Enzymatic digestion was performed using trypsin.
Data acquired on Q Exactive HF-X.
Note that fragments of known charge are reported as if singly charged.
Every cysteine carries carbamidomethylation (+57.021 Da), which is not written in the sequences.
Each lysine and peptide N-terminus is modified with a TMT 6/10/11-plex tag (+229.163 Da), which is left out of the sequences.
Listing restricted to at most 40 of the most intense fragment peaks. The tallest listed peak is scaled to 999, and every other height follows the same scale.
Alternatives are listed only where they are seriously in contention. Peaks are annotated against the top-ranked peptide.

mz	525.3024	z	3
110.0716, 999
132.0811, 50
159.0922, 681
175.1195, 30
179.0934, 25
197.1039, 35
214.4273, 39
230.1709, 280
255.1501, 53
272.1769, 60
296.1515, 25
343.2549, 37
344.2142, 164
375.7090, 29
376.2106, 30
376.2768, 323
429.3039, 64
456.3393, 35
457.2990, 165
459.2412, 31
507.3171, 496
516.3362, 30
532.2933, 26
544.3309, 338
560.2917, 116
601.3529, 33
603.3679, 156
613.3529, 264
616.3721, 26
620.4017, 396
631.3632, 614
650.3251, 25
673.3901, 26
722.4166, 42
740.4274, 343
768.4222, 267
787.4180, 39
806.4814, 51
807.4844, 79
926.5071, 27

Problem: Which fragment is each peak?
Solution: 376.2768: y1 +K, 507.3171: y2 +M, 620.4017: y3 +L, 806.4814: y4 +W, 344.2142: b1 +N, 457.2990: b2 +L, 544.3309: b3 +S, 631.3632: b4 +S, 768.4222: b5 +H, 926.5071: y5-17, 613.3529: b4-18, 375.7090: b5-18^2+, 429.3039: a2, 516.3362: a3, 603.3679: a4, 740.4274: a5, 110.0716: immonium H, 159.0922: immonium W, 230.1709: intact tag

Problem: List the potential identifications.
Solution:
1) NLSSHWLMK | secure, 99%

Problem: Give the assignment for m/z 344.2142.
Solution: The signal at m/z 344.2142 is annotated b1: the first residue (N), charge 1+.